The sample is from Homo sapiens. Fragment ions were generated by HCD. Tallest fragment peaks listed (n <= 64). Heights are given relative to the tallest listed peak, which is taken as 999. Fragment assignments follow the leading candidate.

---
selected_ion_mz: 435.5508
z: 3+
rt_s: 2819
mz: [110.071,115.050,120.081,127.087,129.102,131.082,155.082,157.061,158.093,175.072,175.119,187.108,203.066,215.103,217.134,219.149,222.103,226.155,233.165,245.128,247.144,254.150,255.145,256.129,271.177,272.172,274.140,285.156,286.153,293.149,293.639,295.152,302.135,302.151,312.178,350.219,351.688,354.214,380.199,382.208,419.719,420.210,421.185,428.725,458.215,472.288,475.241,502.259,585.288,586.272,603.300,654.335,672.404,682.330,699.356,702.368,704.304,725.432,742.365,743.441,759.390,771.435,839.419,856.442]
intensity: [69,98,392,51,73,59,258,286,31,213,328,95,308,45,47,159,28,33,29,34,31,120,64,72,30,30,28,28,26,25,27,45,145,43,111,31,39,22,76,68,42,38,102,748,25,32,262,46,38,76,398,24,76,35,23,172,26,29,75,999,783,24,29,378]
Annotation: 175.12 -> y1, 312.18 -> y2, 475.24 -> y3, 603.30 -> y4, 302.15 -> y4^2+, 702.37 -> y5, 351.69 -> y5^2+, 759.39 -> y6, 380.20 -> y6^2+, 856.44 -> y7, 428.73 -> y7^2+, 502.26 -> y8^2+, 203.07 -> b2, 302.14 -> b3, 158.09 -> y1-NH3, 295.15 -> y2-NH3, 458.22 -> y3-NH3, 585.29 -> y4-H2O, 586.27 -> y4-NH3, 293.64 -> y4-NH3^2+, 742.37 -> y6-NH3, 839.42 -> y7-NH3, 420.21 -> y7-NH3^2+, 175.07 -> a2, 274.14 -> a3, 127.09 -> internal PG-CO, 155.08 -> internal PG, 187.11 -> internal DV-CO, 215.10 -> internal DV, 217.13 -> internal FP-CO, 219.15 -> internal VF-CO, 245.13 -> internal FP, 247.14 -> internal VF, 254.15 -> internal PGV, 285.16 -> internal GVQ, 382.21 -> internal PGVQ, 682.33 -> internal PGVQYH, 110.07 -> imm. H, 120.08 -> imm. F
Putative peptide: SDVFPGVQYHR
Assignment confidence: 99%
Alternative assignments: none found
Mods: none
Molecular formula: C59H85N17O17
Error: -0.3 ppm
Explained intensity: 72%
Protein match: Cytoplasmic dynein 1 heavy chain 1 (DYNC1H1, Q14204)
Organism: Homo sapiens
Order not fixed by the main ion series: S1-D2